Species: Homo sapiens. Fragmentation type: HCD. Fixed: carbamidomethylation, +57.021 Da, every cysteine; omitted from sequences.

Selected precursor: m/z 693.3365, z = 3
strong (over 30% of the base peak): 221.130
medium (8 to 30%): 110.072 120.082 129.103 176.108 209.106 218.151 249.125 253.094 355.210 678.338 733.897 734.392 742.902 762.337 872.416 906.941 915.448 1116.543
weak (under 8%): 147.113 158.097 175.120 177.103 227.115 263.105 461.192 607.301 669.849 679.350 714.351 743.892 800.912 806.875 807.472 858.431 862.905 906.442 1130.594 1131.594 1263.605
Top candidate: TFDDDIRVPFGHAHN[+0.9840]HAK
Match confidence: 99%
Calculated monoisotopic mass: 2076.9766 Da
Matched intensity: 79%
Protein match: Armadillo repeat-containing protein 6 (ARMC6, Q6NXE6)
Organism: Homo sapiens
Fragment assignments: 147.113 = y1; 218.151 = y2; 355.210 = y3; 607.301 = y5; 678.338 = y6; 872.416 = y8; 1116.543 = y10; 742.902 = y13^2+; 915.448 = y16^2+; 249.125 = b2; 1263.605 = b11; 129.103 = y1-18; 734.392 = y13-17^2+; 906.442 = y16-18^2+; 906.941 = y16-17^2+; 221.130 = a2; 209.106 = int HA; 253.094 = int HN[+0.9840]; 263.105 = int FD; 461.192 = int HAHN[+0.9840]; 110.072 = Imm-H; 120.082 = Imm-F